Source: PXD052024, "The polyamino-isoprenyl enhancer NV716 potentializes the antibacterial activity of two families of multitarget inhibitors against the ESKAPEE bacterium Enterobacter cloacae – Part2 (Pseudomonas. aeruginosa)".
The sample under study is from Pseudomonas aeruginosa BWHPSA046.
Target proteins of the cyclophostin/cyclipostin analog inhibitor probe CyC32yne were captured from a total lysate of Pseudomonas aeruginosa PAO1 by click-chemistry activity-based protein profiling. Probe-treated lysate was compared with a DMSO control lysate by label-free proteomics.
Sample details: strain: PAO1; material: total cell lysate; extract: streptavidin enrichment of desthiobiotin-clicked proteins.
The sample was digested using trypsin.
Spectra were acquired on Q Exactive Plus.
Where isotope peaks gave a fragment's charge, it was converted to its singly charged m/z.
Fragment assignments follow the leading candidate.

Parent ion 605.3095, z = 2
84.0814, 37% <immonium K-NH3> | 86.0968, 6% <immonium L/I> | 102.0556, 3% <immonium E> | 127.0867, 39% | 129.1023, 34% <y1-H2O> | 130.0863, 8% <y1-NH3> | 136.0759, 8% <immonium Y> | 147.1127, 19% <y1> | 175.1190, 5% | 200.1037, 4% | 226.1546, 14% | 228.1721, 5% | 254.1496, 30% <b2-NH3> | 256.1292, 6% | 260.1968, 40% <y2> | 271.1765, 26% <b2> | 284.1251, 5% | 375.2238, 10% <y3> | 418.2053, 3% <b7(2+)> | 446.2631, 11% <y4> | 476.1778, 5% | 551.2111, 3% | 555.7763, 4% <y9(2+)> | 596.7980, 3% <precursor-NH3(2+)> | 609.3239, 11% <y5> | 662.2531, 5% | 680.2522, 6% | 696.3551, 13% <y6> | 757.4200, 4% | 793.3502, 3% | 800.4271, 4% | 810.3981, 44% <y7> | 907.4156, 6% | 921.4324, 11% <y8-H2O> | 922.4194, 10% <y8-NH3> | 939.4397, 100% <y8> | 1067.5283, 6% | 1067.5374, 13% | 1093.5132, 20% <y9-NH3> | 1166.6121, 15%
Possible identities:
- VK(+43.01)ENSYADIK	90%
PTMs: carbamylation on K2; Formula: C52H84N14O19; Calculated mass: 1208.6037 Da; From protein: Outer membrane porin F (oprF, P13794); Organism: Pseudomonas aeruginosa; Residues the ladder does not order: none